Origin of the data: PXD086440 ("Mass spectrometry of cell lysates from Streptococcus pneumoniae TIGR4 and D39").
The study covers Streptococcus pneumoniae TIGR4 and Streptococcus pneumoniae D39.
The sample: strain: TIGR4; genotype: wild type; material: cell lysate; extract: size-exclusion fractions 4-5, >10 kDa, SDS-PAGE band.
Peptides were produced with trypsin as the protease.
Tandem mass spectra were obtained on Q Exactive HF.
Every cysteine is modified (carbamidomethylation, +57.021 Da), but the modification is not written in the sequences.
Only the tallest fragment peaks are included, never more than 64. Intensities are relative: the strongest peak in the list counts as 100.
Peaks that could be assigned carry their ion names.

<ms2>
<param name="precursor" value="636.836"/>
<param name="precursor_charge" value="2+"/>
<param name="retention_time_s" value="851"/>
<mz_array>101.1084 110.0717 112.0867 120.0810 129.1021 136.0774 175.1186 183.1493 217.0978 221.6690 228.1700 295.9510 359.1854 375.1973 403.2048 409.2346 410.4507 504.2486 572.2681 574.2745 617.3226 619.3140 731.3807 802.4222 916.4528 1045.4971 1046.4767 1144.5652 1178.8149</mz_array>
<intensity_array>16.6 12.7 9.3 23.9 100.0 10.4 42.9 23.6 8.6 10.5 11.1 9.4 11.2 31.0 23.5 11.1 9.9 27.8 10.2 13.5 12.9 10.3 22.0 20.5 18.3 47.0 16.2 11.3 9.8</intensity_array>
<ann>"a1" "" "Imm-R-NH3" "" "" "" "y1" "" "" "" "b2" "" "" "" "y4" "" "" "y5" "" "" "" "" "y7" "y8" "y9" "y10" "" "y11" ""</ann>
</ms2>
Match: KVENANLTGGNR, confident, 99%
Modified residues: none | Chemical formula: C51H89N19O19 | Theoretical neutral mass: 1271.6582 Da | Intensity explained: 43% | Cleavages seen: 8 of 11 | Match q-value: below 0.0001 | Neutral mass: 1271.657 Da